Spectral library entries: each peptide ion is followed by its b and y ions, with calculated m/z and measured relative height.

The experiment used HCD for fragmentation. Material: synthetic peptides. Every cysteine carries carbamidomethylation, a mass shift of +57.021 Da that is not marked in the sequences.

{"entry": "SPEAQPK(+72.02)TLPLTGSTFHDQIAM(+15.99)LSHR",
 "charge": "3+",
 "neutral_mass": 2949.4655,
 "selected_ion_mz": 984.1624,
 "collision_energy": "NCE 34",
 "masses": [175.119, 185.092, 312.178, 314.135, 330.168, 385.172, 513.230, 730.366, 932.976, 963.978, 971.509, 1071.044, 1219.628, 1223.595, 1926.949],
 "heights": [1.00, 0.84, 0.16, 0.83, 0.29, 0.63, 0.65, 0.22, 0.25, 0.81, 0.19, 0.48, 0.75, 0.20, 0.37],
 "ann": ["y1", "b2", "y2", "b3", "y5^2", "b4", "b5", "y6", "b17^2", "y17^2", "y8", "y19^2", "y21^2", "y10", "y17"]}

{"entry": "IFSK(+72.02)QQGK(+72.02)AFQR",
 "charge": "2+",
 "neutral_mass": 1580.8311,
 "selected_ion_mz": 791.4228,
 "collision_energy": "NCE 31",
 "masses": [175.119, 261.160, 303.178, 348.192, 431.227, 450.246, 517.773, 521.283, 548.308, 617.831, 640.338, 661.347, 676.366, 721.399, 734.881, 778.421, 804.425, 861.446, 906.479, 1034.538, 1061.563, 1132.600, 1234.654, 1321.686, 1468.754],
 "heights": [0.59, 0.53, 0.30, 0.15, 0.01, 0.47, 0.03, 0.45, 0.06, 0.15, 0.04, 0.11, 0.02, 0.19, 0.04, 1.00, 0.06, 0.03, 0.91, 0.84, 0.01, 0.01, 0.29, 0.67, 0.03],
 "ann": ["y1", "b2", "y2", "b3", "b7^2", "y3", "y8^2", "y4", "b4", "y9^2", "b10^2", "y10^2", "b5", "y5", "y11^2", "y6", "b6", "b7", "y7", "y8", "b8", "b9", "y9", "y10", "y11"]}

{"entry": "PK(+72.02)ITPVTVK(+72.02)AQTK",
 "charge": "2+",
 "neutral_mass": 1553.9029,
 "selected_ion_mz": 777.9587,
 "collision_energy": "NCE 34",
 "masses": [147.113, 248.160, 298.176, 376.219, 411.260, 447.256, 512.308, 647.372, 708.429, 729.432, 746.441, 809.477, 847.488, 908.545, 946.557, 1043.609, 1144.657, 1257.741, 1457.857],
 "heights": [0.10, 0.07, 1.00, 0.03, 0.38, 0.17, 0.24, 0.19, 0.03, 0.02, 0.06, 0.01, 0.15, 0.02, 0.04, 0.71, 0.45, 0.33, 0.04],
 "ann": ["y1", "y2", "b2", "y3", "b3", "y4", "b4", "y5", "b6", "y12^2", "y6", "b7", "y7", "b8", "y8", "y9", "y10", "y11", "y12"]}

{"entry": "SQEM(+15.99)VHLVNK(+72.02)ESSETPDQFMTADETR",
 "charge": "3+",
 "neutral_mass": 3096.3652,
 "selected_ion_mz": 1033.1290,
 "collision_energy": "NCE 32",
 "masses": [175.119, 216.098, 276.167, 520.236, 591.273, 627.811, 655.788, 692.321, 692.332, 706.312, 728.303, 823.361, 841.387, 843.886, 894.409, 940.456, 970.430, 1000.449, 1022.444, 1054.499, 1098.488, 1213.515, 1310.568, 1377.123, 1411.610, 1411.616, 1441.645, 1470.689, 1540.658, 1557.721, 1627.690, 1714.722],
 "heights": [0.24, 0.17, 0.15, 0.14, 0.14, 0.06, 0.53, 0.49, 0.49, 0.64, 0.04, 0.39, 0.10, 0.06, 0.16, 0.22, 0.28, 0.05, 0.23, 0.15, 0.08, 0.14, 1.00, 0.07, 0.10, 0.10, 0.02, 0.03, 0.04, 0.05, 0.06, 0.07],
 "ann": ["y1", "b2", "y2", "y4", "y5", "b10^2", "y11^2", "y6", "b11^2", "y12^2", "b6", "y7", "b7", "b14^2", "b15^2", "b8", "y8", "b17^2", "y17^2", "b9", "y9", "y10", "y11", "y23^2", "b24^2", "y12", "y24^2", "b12", "y13", "b13", "y14", "y15"]}

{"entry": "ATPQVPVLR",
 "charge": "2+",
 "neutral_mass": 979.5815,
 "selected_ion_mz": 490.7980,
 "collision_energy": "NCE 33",
 "masses": [173.092, 175.119, 242.666, 288.203, 404.756, 484.324, 583.393, 711.451, 808.504],
 "heights": [0.13, 0.28, 0.05, 0.04, 0.53, 1.00, 0.64, 0.38, 0.54],
 "ann": ["b2", "y1", "y4^2", "y2", "y7^2", "y4", "y5", "y6", "y7"]}

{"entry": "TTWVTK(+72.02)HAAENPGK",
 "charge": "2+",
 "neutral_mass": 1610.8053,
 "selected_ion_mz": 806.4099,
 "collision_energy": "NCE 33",
 "masses": [147.113, 203.103, 204.134, 301.187, 389.182, 412.206, 415.230, 488.250, 499.259, 512.265, 534.777, 544.273, 562.788, 589.298, 599.299, 612.323, 615.310, 686.347, 705.362, 755.886, 823.406, 926.473, 997.510, 1023.522, 1068.547, 1124.569, 1197.590, 1223.638, 1311.633, 1409.717, 1465.707],
 "heights": [0.13, 0.11, 0.17, 1.00, 0.22, 0.03, 0.21, 0.09, 0.01, 0.04, 0.01, 0.09, 0.09, 0.05, 0.01, 0.10, 0.22, 0.31, 0.24, 0.06, 0.58, 0.13, 0.17, 0.24, 0.12, 0.59, 0.18, 0.27, 0.30, 0.10, 0.03],
 "ann": ["y1", "b2", "y2", "y3", "b3", "y8^2", "y4", "b4", "b8^2", "y9^2", "b9^2", "y5", "y10^2", "b5", "b10^2", "y11^2", "y6", "y7", "y12^2", "y13^2", "y8", "b7", "b8", "y9", "b9", "y10", "b10", "y11", "b11", "y12", "b13"]}

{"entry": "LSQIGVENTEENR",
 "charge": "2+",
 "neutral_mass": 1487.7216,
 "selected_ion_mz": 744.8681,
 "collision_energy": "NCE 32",
 "masses": [175.119, 201.123, 289.162, 329.182, 418.204, 442.266, 446.194, 495.728, 499.287, 547.247, 580.781, 598.356, 648.295, 688.326, 727.398, 762.338, 891.380, 990.449, 1047.470, 1160.554, 1288.613, 1375.645],
 "heights": [0.12, 0.04, 0.11, 0.32, 0.04, 0.03, 0.01, 0.01, 0.04, 0.09, 0.03, 0.01, 0.06, 0.01, 0.18, 0.21, 0.43, 0.15, 1.00, 0.27, 0.02, 0.02],
 "ann": ["y1", "b2", "y2", "b3", "y3", "b4", "y7^2", "y8^2", "b5", "y4", "y10^2", "b6", "y5", "y12^2", "b7", "y6", "y7", "y8", "y9", "y10", "y11", "y12"]}

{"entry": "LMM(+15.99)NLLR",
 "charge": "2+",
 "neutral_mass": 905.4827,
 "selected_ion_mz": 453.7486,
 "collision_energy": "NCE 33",
 "masses": [175.119, 245.132, 288.203, 331.686, 401.287, 515.330, 662.365, 793.406],
 "heights": [1.00, 0.30, 0.26, 0.12, 0.15, 0.60, 0.66, 0.18],
 "ann": ["y1", "b2", "y2", "y5^2", "y3", "y4", "y5", "y6"]}

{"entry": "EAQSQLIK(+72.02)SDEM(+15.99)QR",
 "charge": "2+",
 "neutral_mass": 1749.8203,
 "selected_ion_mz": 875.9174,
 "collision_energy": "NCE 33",
 "masses": [175.119, 201.087, 303.178, 329.146, 416.178, 450.213, 491.219, 544.236, 579.255, 657.320, 694.282, 781.315, 981.431, 1094.515, 1207.599, 1335.657, 1422.689],
 "heights": [0.22, 0.02, 0.05, 0.17, 0.07, 0.10, 0.03, 0.07, 0.20, 0.17, 0.15, 0.74, 1.00, 0.67, 0.45, 0.10, 0.21],
 "ann": ["y1", "b2", "y2", "b3", "b4", "y3", "y7^2", "b5", "y4", "b6", "y5", "y6", "y7", "y8", "y9", "y10", "y11"]}

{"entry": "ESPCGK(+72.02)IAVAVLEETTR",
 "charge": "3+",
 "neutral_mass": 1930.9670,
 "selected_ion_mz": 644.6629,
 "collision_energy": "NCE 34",
 "masses": [175.119, 217.082, 276.167, 377.214, 506.257, 531.187, 635.299, 748.384, 847.452, 918.489, 1017.557, 1088.595, 1184.598],
 "heights": [0.33, 0.07, 0.08, 0.20, 0.43, 0.04, 0.91, 1.00, 0.56, 0.76, 0.24, 0.18, 0.06],
 "ann": ["y1", "b2", "y2", "y3", "y4", "b5", "y5", "y6", "y7", "y8", "y9", "y10", "b11"]}

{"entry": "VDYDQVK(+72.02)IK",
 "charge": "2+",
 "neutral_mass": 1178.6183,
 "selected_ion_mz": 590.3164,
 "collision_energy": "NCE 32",
 "masses": [147.113, 215.103, 260.197, 378.166, 460.313, 483.269, 493.193, 517.264, 540.782, 559.381, 621.251, 687.440, 720.320, 802.467, 920.436, 965.530, 1080.557],
 "heights": [0.52, 1.00, 0.29, 0.09, 0.60, 0.04, 0.05, 0.01, 0.01, 0.42, 0.11, 0.46, 0.03, 0.70, 0.02, 0.69, 0.76],
 "ann": ["y1", "b2", "y2", "b3", "y3", "y7^2", "b4", "b8^2", "y8^2", "y4", "b5", "y5", "b6", "y6", "b7", "y7", "y8"]}

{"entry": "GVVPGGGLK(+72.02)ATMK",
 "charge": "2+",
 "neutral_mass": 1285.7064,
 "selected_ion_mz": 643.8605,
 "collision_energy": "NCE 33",
 "masses": [147.113, 157.097, 256.166, 278.153, 353.218, 379.201, 410.240, 439.244, 450.238, 467.261, 516.281, 565.816, 650.354, 763.438, 820.460, 877.481, 934.503, 1031.555, 1130.624],
 "heights": [0.14, 0.21, 0.07, 0.04, 0.04, 0.05, 0.01, 0.01, 0.07, 0.01, 1.00, 0.03, 0.09, 0.03, 0.06, 0.17, 0.47, 0.63, 0.03],
 "ann": ["y1", "b2", "b3", "y2", "b4", "y3", "b5", "y8^2", "y4", "b6", "y10^2", "y11^2", "y5", "y6", "y7", "y8", "y9", "y10", "y11"]}